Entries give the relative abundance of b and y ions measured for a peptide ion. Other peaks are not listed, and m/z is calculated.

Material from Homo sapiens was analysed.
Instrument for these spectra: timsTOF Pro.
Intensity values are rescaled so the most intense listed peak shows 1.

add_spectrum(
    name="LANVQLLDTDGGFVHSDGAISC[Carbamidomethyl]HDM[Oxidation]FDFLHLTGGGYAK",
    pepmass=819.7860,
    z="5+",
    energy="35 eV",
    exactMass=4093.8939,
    peaks={1278.648: (0.10, "y12"), 1163.621: (0.40, "y11"), 1128.514: (0.29, "y20^2+"), 968.541: (0.27, "b9"), 912.922: (0.43, "y16^2+"), 903.468: (0.23, "y9"), 786.879: (0.95, "y14^2+"), 766.409: (0.63, "y8"), 752.466: (0.67, "b7"), 713.362: (0.44, "y13^2+"), 653.325: (0.63, "y7"), 639.382: (0.25, "b6"), 582.314: (0.58, "y11^2+"), 552.278: (0.33, "y6"), 526.298: (0.97, "b5"), 508.780: (0.30, "y10^2+"), 452.238: (0.44, "y9^2+"), 438.235: (0.56, "y4"), 398.240: (1.00, "b4"), 381.213: (0.63, "y3"), 299.171: (0.71, "b3")}
)

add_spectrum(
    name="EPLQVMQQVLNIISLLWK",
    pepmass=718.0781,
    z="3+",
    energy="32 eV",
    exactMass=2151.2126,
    peaks={1198.756: (0.41, "y10"), 1099.687: (0.79, "y9"), 1053.540: (0.35, "b9"), 986.603: (0.52, "y8"), 954.471: (0.66, "b8"), 826.413: (0.99, "b7"), 759.476: (0.48, "y6"), 646.392: (0.67, "y5"), 567.314: (0.57, "b5"), 550.347: (1.00, "y9^2+"), 333.192: (0.78, "y2")}
)

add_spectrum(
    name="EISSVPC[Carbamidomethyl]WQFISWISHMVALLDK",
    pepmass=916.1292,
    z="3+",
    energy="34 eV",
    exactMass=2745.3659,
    peaks={1300.637: (1.00, "b22^2+"), 1252.627: (0.43, "y21^2+"), 1209.111: (0.33, "y20^2+"), 1165.595: (0.29, "y19^2+"), 1116.061: (0.94, "y18^2+"), 894.479: (0.77, "y15^2+"), 559.345: (0.79, "y5"), 516.266: (0.09, "b5"), 488.308: (0.75, "y4"), 417.198: (0.77, "b4"), 375.224: (0.06, "y3"), 330.166: (0.34, "b3"), 243.134: (0.74, "b2")}
)

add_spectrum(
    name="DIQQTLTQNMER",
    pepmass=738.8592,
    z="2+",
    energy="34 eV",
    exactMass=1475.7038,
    peaks={1248.600: (0.42, "y10"), 1173.557: (0.30, "b10"), 1120.542: (0.36, "y9"), 992.483: (0.74, "y8"), 928.473: (0.10, "b8"), 891.435: (0.33, "y7"), 800.415: (0.29, "b7"), 778.351: (0.90, "y6"), 699.367: (0.36, "b6"), 677.304: (0.62, "y5"), 586.283: (0.32, "b5"), 549.245: (0.53, "y4"), 485.235: (0.39, "b4"), 435.202: (0.47, "y3"), 357.177: (1.00, "b3"), 304.162: (0.34, "y2"), 229.118: (0.05, "b2")}
)

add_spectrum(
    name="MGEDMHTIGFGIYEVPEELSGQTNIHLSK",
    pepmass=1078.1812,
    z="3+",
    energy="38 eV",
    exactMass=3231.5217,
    peaks={1552.797: (0.11, "y14"), 1326.701: (0.31, "y12"), 1289.565: (0.20, "b12"), 1118.500: (0.33, "b20^2+"), 1084.575: (0.28, "y10"), 1018.442: (0.60, "b18^2+"), 997.543: (0.35, "y9"), 972.489: (0.63, "y17^2+"), 915.370: (0.05, "b8"), 890.957: (0.56, "y16^2+"), 840.873: (0.58, "b15^2+"), 826.436: (0.29, "y15^2+"), 812.462: (0.20, "y7"), 791.339: (0.59, "b14^2+"), 776.902: (0.48, "y14^2+"), 701.238: (0.23, "b6"), 542.791: (1.00, "y10^2+"), 484.288: (0.43, "y4"), 347.229: (0.35, "y3")}
)

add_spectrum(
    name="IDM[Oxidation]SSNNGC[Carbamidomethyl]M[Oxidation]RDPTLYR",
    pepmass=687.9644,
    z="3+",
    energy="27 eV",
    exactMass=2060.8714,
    peaks={974.901: (0.76, "y16^2+"), 917.387: (0.71, "y15^2+"), 843.870: (0.69, "y14^2+"), 806.313: (0.62, "b14^2+"), 800.354: (0.77, "y13^2+"), 756.838: (0.48, "y12^2+"), 664.261: (0.20, "b6"), 649.367: (0.83, "y5"), 642.795: (0.50, "y10^2+"), 550.218: (0.60, "b5"), 463.186: (1.00, "b4"), 451.266: (0.32, "y3"), 376.154: (0.45, "b3")}
)

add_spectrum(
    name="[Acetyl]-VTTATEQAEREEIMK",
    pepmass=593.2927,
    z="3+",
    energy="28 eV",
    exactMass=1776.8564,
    peaks={1133.562: (0.37, "y9"), 816.383: (0.31, "b14^2+"), 805.424: (0.33, "y6"), 773.368: (0.31, "b7"), 717.848: (0.88, "y12^2+"), 645.309: (0.31, "b6"), 567.285: (1.00, "y9^2+"), 503.255: (0.37, "y8^2+")}
)

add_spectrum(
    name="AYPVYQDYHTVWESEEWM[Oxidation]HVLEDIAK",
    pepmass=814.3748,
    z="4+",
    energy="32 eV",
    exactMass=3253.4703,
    peaks={959.438: (0.13, "y15^2+"), 787.456: (0.75, "y7"), 688.388: (0.75, "y6"), 446.261: (0.79, "y4"), 431.229: (1.00, "b4"), 235.108: (0.89, "b2")}
)

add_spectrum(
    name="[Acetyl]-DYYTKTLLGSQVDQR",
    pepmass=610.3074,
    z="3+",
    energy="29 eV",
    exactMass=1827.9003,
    peaks={1015.553: (0.29, "y9"), 927.446: (0.33, "b7"), 902.469: (0.57, "y8"), 827.902: (0.52, "b14^2+"), 814.362: (0.40, "b6"), 713.314: (0.90, "b5"), 706.359: (0.50, "b12^2+"), 656.825: (1.00, "b11^2+"), 645.331: (0.29, "y5"), 558.804: (0.57, "y10^2+"), 549.279: (0.39, "b9^2+"), 508.280: (0.70, "y9^2+"), 451.738: (0.81, "y8^2+")}
)

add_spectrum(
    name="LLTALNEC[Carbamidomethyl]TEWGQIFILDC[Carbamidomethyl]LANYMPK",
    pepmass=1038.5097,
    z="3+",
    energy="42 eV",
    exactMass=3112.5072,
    peaks={1337.659: (0.59, "y11"), 1111.491: (0.17, "y9"), 723.349: (0.68, "y6"), 669.333: (0.73, "y11^2+"), 652.312: (0.97, "y5"), 612.791: (0.75, "y10^2+"), 538.269: (0.47, "y4"), 512.344: (0.49, "b5"), 375.206: (1.00, "y3"), 328.223: (0.59, "b3")}
)

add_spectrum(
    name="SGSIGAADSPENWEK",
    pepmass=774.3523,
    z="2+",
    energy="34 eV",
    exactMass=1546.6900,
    peaks={1401.592: (0.35, "b14"), 1203.528: (0.18, "y11"), 1146.506: (0.28, "y10"), 1086.470: (0.48, "b12"), 1075.469: (0.51, "y9"), 1004.432: (0.63, "y8"), 889.405: (0.60, "y7"), 802.373: (0.61, "y6"), 746.332: (0.53, "b9"), 659.299: (1.00, "b8"), 576.278: (0.48, "y4"), 544.273: (0.50, "b7"), 473.235: (0.45, "b6"), 462.235: (0.39, "y3"), 402.198: (0.56, "b5"), 345.177: (0.37, "b4")}
)